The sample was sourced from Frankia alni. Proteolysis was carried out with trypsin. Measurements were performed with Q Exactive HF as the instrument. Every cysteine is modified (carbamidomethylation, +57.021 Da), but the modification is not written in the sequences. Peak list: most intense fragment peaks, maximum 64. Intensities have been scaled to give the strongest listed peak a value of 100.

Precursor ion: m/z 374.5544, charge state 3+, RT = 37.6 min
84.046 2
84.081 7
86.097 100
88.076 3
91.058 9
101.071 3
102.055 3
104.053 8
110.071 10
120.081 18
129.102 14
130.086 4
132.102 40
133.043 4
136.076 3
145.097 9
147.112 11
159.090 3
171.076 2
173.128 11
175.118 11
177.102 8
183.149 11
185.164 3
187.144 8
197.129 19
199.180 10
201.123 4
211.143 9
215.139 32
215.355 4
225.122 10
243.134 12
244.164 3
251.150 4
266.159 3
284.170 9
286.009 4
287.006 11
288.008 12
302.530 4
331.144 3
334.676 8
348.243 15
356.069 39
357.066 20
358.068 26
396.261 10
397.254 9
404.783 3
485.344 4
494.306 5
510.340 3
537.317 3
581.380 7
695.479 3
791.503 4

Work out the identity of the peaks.
147.112 y1 +K; 284.170 y2 +H; 397.254 y3 +I; 510.340 y4 +I; 581.380 y5 +A; 791.503 y7 +PL; 396.261 y7^2; 331.144 b3 +LGC; 129.102 y1-18; 130.086 y1-17; 266.159 y2-18; 84.081 immonium K-17; 86.097 immonium L/I; 110.071 immonium H; 133.043 immonium C(cam)

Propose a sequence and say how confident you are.
1. LGCPLAIIHK (confidence 99%)

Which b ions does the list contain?
b3.